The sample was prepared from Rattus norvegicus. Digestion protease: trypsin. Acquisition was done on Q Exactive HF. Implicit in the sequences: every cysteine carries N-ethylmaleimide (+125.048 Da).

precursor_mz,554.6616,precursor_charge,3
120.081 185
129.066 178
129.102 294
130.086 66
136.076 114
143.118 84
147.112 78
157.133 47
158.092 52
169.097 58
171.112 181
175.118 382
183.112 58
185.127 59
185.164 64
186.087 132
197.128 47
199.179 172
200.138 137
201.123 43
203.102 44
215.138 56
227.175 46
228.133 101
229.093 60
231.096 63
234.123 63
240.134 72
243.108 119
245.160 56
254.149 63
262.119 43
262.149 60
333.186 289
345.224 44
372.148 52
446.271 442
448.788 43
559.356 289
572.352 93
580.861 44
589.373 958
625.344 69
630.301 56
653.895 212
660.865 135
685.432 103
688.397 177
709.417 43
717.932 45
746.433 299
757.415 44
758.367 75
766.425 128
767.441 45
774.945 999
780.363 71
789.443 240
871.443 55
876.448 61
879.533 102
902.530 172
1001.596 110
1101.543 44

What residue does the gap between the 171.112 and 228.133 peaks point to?
The residue mass of glycine (G) is 57.021, which matches the gap of 57.021.

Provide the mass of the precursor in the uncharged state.
1660.963 Da, i.e. (m/z − 1.00728) × 3.

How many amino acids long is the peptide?
It has 15 residues.

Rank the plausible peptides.
IGGQEPALPLREIIR
Certainty: 99%

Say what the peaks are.
143.118 = a2; 157.133 = AL-CO internal; 158.092 = y1-NH3; 169.097 = PA internal; 171.112 = b2; 175.118 = y1; 185.127 = AL internal; 186.087 = GQ internal; 199.179 = II-CO internal; 200.138 = a3; 227.175 = II internal; 228.133 = b3; 243.108 = GGQ internal; 372.148 = GGQE internal; 448.788 = y7(2+); 580.861 = y10-NH3(2+); 589.373 = y10(2+); 653.895 = y11(2+); 746.433 = y13(2+); 766.425 = y14-NH3(2+); 774.945 = y14(2+); 879.533 = y7-NH3